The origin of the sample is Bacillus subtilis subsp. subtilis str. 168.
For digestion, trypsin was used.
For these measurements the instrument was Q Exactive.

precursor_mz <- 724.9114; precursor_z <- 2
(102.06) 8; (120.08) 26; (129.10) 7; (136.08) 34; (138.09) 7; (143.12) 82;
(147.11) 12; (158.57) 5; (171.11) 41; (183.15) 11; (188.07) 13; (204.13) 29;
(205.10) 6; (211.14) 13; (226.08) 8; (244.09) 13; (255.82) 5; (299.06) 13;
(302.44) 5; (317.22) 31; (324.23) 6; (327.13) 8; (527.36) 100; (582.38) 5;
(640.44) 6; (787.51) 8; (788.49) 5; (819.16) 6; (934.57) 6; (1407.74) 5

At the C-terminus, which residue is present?
Lysine, K.

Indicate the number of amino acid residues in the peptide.
Number of residues: 13.

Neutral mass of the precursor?
It comes to 1447.808 Da, via (m/z − 1.00728) × 2.

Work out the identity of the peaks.
y5: 527.36
a2: 143.12
b2: 171.11
y3: 317.22
y2: 204.13
Imm-F: 120.08
int. IP: 211.14
int. EN: 244.09
y1: 147.11
int. IP-CO: 183.15
int. EN-H2O: 226.08
Imm-E: 102.06
y7: 787.51
y1-H2O: 129.10
y6: 640.44
y8: 934.57
int. IPI: 324.23

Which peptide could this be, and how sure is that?
GIENTFFIPILGK, 0.99